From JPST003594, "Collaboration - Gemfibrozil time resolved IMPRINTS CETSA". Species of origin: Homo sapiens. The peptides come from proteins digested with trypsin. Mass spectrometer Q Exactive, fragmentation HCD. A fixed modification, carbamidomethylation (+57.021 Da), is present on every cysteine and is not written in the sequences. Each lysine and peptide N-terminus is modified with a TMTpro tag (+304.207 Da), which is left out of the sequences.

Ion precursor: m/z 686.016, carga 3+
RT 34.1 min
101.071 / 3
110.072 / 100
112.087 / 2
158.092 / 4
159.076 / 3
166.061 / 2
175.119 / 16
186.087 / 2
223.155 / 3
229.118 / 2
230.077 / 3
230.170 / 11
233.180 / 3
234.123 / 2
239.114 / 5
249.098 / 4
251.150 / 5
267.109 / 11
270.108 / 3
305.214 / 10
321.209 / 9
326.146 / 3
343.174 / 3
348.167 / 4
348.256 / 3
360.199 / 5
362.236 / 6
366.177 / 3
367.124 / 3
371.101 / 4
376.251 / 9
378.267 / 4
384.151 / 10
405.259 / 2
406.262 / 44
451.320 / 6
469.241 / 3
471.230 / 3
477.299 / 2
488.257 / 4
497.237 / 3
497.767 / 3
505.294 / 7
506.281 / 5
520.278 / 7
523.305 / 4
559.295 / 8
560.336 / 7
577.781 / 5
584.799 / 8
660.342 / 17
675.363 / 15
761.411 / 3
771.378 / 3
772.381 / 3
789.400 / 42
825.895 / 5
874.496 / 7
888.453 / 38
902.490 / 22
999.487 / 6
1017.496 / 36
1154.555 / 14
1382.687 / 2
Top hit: TPGN[Deamidated]NLHEVETAQGQR
Conf.: 0.95
Molecular formula: C79[13C]7H139N25[15N]2O31; Calculated mass: 2055.0306 Da; Share of listed intensity explained: 84%; Protein match: Probable RNA-binding protein EIF1AD (EIF1AD, Q8N9N8); Residues: 33-48; Species: Homo sapiens; Precursor neutral mass: 2055.026 Da; Order not fixed by the main ion series: P2-G3, V9-E10, G14-Q15
Marked peaks:
175.119 y1
360.199 y3
488.257 y4
559.295 y5
660.342 y6
888.453 y8
1017.496 y9
1154.555 y10
577.781 y10^2+
825.895 y15^2+
406.262 b1
560.336 b3
675.363 b4
789.400 b5
902.490 b6
520.278 b7^2+
584.799 b8^2+
158.092 y1-NH3
343.174 y3-NH3
471.230 y4-NH3
771.378 y7-H2O
999.487 y9-H2O
772.381 b5-NH3
378.267 a1
761.411 a5
874.496 a6
186.087 int(QG)
223.155 int(LH-CO)
229.118 int(EV)
230.077 int(N[Deamidated]N)
239.114 int(HE-CO)
249.098 int(HE-H2O)
251.150 int(LH)
267.109 int(HE)
270.108 int(PGN[Deamidated])
348.167 int(HEV-H2O)
366.177 int(HEV)
384.151 int(PGN[Deamidated]N)
497.237 int(PGN[Deamidated]NL)
101.071 immonium Q
110.072 immonium H
112.087 immonium R-NH3
305.214 cleaved tag